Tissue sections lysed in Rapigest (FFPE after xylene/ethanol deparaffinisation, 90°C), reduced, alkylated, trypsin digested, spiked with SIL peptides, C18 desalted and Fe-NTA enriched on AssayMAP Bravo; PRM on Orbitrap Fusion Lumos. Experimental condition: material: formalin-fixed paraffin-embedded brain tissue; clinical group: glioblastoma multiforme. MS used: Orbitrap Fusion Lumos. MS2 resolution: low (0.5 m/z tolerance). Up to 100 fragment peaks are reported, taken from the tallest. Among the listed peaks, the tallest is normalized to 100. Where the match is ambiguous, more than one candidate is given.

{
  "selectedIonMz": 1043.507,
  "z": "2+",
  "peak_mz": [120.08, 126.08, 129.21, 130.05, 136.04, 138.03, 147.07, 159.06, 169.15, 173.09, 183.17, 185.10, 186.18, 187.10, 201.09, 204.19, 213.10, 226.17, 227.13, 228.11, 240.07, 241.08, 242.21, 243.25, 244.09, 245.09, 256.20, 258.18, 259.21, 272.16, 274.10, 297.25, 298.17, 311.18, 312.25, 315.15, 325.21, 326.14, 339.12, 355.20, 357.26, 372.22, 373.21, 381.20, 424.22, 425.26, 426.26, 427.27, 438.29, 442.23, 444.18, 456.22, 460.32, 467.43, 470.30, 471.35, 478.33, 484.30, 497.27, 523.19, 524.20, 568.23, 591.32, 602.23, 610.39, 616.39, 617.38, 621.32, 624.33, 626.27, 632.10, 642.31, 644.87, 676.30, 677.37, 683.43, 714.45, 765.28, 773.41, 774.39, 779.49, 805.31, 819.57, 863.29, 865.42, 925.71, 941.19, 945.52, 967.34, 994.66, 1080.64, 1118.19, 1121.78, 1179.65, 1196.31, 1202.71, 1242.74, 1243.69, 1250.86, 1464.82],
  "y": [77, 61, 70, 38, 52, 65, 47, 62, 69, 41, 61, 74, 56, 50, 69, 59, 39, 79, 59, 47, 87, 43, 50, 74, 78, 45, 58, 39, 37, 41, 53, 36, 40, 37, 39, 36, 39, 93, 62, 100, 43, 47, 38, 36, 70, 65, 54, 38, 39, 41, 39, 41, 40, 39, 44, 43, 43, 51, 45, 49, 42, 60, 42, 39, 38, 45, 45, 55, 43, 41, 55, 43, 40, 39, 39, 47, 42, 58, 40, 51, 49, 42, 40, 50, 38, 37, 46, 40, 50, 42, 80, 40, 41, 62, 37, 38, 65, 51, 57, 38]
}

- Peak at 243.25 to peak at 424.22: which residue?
  The difference is 180.97, which corresponds to threonine (T) with phosphorylation, residue mass 181.01.

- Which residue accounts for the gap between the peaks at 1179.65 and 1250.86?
  The residue matching the gap of 71.21 is alanine (A), residue mass 71.04.

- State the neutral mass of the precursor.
  Taking the proton mass 1.00728 off the m/z and then multiplying by 2 gives 2084.999 Da.

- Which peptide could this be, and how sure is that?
  NQT[Phospho]VVDVAVLTSFLQDEK
Confidence: 99%
Next best: none found

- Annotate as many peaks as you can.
  b3-H3PO4	326.14
y9	1080.64
immonium F	120.08
b2	243.25
b3	424.22
y1-H2O	129.21
y10	1179.65
y11	1250.86
y6	779.49
b4	523.19
y1	147.07
p-H3PO4^2	994.66
y13	1464.82

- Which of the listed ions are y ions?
  y1, y6, y9, y10, y11 and y13.

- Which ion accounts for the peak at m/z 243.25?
  mz=243.25; ion=b2; description=the first 2 residues (NQ), charge 1+

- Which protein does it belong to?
  Phospholipid-transporting ATPase ABCA1 (ABCA1, O95477), residues 2238 to 2255.

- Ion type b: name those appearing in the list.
  b2, b3 and b4.